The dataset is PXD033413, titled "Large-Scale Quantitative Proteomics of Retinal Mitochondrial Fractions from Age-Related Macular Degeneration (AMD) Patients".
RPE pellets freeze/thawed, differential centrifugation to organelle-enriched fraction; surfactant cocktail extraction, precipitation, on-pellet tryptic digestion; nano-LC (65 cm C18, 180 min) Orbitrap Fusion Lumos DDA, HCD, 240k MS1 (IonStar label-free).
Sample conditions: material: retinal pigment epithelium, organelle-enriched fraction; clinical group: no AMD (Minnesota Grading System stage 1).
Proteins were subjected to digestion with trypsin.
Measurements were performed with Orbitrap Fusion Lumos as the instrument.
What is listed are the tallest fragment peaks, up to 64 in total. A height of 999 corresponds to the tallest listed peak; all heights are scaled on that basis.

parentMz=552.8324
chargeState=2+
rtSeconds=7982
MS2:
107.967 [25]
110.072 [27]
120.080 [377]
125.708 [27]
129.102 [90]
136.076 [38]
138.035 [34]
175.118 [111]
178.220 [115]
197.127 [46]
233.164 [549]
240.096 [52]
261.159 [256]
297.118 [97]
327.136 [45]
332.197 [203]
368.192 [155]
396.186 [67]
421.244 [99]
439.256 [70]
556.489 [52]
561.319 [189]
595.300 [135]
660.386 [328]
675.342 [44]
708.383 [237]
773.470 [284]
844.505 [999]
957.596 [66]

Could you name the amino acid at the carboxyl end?
Arginine [R].

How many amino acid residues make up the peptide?
9 residues in total.

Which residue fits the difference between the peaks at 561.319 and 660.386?
The step is 99.067; valine (V) has residue mass 99.068 and matches it.

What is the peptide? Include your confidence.
FLALVC[Carbamidomethyl]ILR, secure

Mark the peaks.
175.118 = y1; 561.319 = y4; 660.386 = y5; 773.470 = y6; 844.505 = y7; 957.596 = y8; 261.159 = b2; 332.197 = b3; 233.164 = a2; 120.080 = immonium F

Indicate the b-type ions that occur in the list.
b2 and b3.

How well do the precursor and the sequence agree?
The computed m/z is 552.8335; the error is therefore -2.1 ppm.

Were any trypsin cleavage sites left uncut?
No.